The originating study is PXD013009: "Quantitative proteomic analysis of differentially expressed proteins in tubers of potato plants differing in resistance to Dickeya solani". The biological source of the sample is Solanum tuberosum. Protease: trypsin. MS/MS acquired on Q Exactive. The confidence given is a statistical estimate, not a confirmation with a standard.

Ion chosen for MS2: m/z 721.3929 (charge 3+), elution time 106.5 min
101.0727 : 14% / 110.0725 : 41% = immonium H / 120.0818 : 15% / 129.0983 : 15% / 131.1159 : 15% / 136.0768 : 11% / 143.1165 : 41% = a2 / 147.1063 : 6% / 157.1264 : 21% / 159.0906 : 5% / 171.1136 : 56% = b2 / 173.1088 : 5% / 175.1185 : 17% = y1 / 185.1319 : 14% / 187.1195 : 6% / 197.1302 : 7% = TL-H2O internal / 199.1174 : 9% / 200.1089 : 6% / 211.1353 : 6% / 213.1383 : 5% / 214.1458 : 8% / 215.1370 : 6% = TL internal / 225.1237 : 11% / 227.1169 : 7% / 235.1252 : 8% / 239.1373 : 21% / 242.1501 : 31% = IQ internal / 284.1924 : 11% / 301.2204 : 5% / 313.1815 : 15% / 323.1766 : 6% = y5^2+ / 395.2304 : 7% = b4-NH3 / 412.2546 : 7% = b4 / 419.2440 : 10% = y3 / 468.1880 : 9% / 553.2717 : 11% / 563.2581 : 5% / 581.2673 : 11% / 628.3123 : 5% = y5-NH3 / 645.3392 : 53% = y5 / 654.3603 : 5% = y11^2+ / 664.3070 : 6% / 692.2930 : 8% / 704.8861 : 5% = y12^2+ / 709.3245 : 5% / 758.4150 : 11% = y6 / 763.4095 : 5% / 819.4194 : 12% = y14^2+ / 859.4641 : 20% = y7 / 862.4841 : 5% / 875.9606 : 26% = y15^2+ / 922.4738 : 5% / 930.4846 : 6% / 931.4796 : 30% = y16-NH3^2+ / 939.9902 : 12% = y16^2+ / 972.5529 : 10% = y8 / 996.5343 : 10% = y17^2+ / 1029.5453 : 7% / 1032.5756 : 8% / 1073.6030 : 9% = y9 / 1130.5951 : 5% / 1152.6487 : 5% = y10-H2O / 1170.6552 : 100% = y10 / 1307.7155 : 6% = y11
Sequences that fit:
#1 VAIQLNDTHPTLTIPELMR [firm]
Molecular formula: C95H160N26O29S; Calculated monoisotopic mass: 2161.1565 Da; Precursor error: +0.2 ppm; Matched intensity: 62%; Species: Solanum tuberosum; Neutral mass: 2161.157 Da